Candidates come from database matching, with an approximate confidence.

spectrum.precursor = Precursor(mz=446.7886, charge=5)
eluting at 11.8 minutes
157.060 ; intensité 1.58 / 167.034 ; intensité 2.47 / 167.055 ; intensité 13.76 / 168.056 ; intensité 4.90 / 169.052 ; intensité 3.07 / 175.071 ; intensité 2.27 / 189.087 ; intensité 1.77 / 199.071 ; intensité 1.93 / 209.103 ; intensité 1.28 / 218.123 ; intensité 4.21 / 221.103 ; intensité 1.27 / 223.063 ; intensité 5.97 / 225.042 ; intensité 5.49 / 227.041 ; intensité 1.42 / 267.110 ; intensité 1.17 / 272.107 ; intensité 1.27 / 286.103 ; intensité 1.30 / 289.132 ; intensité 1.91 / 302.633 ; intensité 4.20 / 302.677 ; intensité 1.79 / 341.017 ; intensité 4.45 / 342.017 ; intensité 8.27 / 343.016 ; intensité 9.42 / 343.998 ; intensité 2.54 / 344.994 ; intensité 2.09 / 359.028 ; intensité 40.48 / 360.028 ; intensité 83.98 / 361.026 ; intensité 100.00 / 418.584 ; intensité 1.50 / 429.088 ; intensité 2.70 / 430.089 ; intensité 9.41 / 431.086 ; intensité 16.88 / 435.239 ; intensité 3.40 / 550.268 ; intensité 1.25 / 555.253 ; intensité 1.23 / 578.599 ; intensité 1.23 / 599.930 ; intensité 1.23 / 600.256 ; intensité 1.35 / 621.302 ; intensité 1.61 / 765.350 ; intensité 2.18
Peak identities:
a2 189.087
b2-H2O 199.071
y3++ 218.123
b3-H2O 286.103
y3 435.239
y4 550.268
y15+++ 599.930
y5 621.302
y7 765.350
Possible peptides: {"[+42.0106]-SSSEAHM[+15.9949]HHHEHGSADC[+57.0215]KK": 0.90}
PTMs: acetylation on the N-terminus, oxidation on M7 and carbamidomethylation on C17
Formula: C88H132N32O33S2
Mass error: -0.4 ppm
Bonds covered: 5 of 18
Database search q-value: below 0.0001
Source protein: Expressed conserved protein (EmuJ_000108800, A0A087VYA2)
Species: Echinococcus multilocularis

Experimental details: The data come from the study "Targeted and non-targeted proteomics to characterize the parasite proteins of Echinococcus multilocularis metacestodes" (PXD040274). The sample was sourced from Echinococcus multilocularis. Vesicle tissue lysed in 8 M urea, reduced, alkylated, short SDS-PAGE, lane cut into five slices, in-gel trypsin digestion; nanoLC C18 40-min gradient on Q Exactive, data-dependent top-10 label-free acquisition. The proteins underwent trypsin digestion. Fragmented using HCD.